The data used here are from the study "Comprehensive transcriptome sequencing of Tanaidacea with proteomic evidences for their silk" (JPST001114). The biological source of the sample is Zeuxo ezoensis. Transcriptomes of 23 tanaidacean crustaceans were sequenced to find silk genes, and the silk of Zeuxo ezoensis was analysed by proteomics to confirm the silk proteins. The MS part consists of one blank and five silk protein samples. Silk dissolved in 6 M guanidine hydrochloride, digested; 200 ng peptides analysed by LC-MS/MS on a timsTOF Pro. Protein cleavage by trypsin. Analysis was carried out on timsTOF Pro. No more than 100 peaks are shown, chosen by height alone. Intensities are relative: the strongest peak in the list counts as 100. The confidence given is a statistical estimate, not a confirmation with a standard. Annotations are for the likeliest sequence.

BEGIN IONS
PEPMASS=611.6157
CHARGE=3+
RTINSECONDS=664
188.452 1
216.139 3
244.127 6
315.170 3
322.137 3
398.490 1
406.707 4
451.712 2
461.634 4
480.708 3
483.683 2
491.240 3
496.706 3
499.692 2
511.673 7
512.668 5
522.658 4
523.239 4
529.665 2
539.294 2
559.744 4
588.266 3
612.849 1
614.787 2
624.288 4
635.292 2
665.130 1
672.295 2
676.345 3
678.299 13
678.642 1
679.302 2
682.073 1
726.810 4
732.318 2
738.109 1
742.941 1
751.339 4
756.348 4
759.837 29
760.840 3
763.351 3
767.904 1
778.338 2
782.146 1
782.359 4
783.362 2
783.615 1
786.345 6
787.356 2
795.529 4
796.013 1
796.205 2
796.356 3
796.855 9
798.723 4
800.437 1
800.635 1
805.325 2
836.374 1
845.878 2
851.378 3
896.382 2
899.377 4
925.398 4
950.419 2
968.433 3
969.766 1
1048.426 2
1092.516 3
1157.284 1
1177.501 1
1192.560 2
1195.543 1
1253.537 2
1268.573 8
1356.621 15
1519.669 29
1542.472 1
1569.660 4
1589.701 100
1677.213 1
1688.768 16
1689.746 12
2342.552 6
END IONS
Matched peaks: 244.127 = b2+ | 322.137 = internal AYS | 523.239 = y5+ | 624.288 = y6+ | 678.299 = y14++ | 759.837 = y15++ | 782.359 = y8+ | 783.362 = y8+ isotope | 786.345 = b16++ | 836.374 = y17-NH3++ | 950.419 = y10-H2O+ | 1268.573 = y13+ | 1589.701 = y16+ | 1688.768 = y17+
What it could be:
  (cam)-SVAYSGSRADSATSSSSR: 0.80